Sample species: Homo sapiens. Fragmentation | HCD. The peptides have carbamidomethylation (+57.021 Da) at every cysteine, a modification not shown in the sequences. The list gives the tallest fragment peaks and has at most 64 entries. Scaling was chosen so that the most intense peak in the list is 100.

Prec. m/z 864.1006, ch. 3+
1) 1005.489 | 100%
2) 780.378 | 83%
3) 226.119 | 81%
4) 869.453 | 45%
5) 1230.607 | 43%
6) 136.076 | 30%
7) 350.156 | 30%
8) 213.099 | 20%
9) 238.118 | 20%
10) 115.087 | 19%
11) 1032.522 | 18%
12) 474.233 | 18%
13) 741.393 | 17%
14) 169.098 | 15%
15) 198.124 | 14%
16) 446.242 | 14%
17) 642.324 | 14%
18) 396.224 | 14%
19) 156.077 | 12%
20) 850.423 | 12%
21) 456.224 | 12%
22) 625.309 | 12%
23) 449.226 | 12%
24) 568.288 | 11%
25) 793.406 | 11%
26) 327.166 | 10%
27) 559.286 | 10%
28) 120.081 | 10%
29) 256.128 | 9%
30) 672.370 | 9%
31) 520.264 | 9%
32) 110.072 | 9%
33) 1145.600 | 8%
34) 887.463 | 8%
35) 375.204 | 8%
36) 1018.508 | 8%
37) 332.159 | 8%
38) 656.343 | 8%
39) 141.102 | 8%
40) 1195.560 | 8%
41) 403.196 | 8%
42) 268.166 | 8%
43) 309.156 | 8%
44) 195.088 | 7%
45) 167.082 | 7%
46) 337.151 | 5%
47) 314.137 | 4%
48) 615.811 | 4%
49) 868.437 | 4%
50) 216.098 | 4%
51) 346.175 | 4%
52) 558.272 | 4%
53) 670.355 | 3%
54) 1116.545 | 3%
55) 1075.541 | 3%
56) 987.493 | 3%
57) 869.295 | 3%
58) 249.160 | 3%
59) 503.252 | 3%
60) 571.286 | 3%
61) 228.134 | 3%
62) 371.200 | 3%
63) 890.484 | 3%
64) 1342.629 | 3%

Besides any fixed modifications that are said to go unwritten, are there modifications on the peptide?
Nope.

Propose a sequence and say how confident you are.
#1 APSAFPAVQYLSQPQPQPYAVHGH: fairly high

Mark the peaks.
- immonium H, 110.072
- immonium F, 120.081
- immonium Y, 136.076
- a2, 141.102
- y1, 156.077
- b2, 169.098
- y2-H2O, 195.088
- internal-QP-CO, 198.124
- y2, 213.099
- internal-SQ, 216.098
- internal-QP, 226.119
- a3, 228.134
- b3-H2O, 238.118
- b3, 256.128
- internal-PAV, 268.166
- b4-H2O, 309.156
- b4, 327.166
- internal-PYA, 332.159
- y3, 350.156
- internal-PAVQ, 396.224
- internal-PSAF, 403.196
- a5, 446.242
- y4, 449.226
- b5-H2O, 456.224
- b5, 474.233
- y9++, 503.252
- y5, 520.264
- internal-PAVQY, 559.286
- internal-PYAVH, 568.288
- b6, 571.286
- y11++, 615.811
- internal-PYAVHG, 625.309
- b7, 642.324
- internal-PQPYAV, 656.343
- internal-PAVQYL, 672.370
- b8, 741.393
- y7, 780.378
- b9, 869.453
- y9, 1005.489
- b10, 1032.522
- b11, 1145.600
- y11, 1230.607

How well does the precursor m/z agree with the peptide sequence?
Against the calculated m/z of 864.0994, the error is +1.4 ppm.

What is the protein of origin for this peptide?
G protein pathway suppressor 2 (GPS2, Q13227), residues 212 to 235.

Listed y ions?
y1, y2, y3, y4, y5, y7, y9 and y11.